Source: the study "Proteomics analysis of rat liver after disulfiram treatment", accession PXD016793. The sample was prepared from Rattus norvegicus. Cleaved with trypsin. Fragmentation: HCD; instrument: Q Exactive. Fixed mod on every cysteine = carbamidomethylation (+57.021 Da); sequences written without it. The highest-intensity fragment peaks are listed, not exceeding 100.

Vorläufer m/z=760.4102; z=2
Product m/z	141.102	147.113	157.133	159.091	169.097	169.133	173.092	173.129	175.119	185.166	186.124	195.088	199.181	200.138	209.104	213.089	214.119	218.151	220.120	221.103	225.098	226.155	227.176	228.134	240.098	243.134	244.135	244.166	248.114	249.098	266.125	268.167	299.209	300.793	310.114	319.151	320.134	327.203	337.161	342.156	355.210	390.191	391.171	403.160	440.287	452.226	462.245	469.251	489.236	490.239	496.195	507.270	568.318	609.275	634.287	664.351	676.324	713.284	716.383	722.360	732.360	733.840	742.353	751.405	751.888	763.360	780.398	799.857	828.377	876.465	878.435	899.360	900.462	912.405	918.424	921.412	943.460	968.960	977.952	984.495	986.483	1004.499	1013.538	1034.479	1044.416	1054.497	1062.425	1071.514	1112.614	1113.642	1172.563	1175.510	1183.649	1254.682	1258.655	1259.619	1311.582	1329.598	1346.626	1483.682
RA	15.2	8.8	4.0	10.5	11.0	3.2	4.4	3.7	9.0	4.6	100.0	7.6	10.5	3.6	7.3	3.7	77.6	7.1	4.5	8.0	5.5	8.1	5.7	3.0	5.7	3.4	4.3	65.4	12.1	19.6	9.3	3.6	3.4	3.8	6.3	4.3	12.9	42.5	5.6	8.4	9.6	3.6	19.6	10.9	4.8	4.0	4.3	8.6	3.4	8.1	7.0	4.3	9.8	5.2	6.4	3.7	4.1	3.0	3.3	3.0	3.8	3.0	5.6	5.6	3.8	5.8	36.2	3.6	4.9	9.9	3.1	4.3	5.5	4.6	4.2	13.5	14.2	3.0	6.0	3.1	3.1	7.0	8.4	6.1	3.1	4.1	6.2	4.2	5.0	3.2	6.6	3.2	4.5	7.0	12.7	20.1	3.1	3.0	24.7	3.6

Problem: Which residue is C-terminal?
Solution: K = lysine.

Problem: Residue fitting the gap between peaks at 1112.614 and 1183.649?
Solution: The separation is 71.035, consistent with alanine (A) at residue mass 71.037.

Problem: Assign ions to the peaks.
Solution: 147.11 is y1; 226.16 is y2-18; 244.17 is y2; 248.11 is b2-18; 249.10 is b2-17; 266.13 is b2; 319.15 is b3-18; 320.13 is b3-17; 337.16 is b3; 390.19 is b4-18; 391.17 is b4-17; 490.24 is b5-17; 507.27 is b5; 732.36 is b7-17; 751.41 is precursor-18^2; 751.89 is precursor-17^2; 878.44 is b8; 900.46 is y8; 918.42 is b9-17; 1013.54 is y9; 1112.61 is y10; 1183.65 is y11; 1254.68 is y12; 1258.66 is b12-18; 1259.62 is b12-17

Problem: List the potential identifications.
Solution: QHAAVLEEGILDPK
Confidence in the match: 99%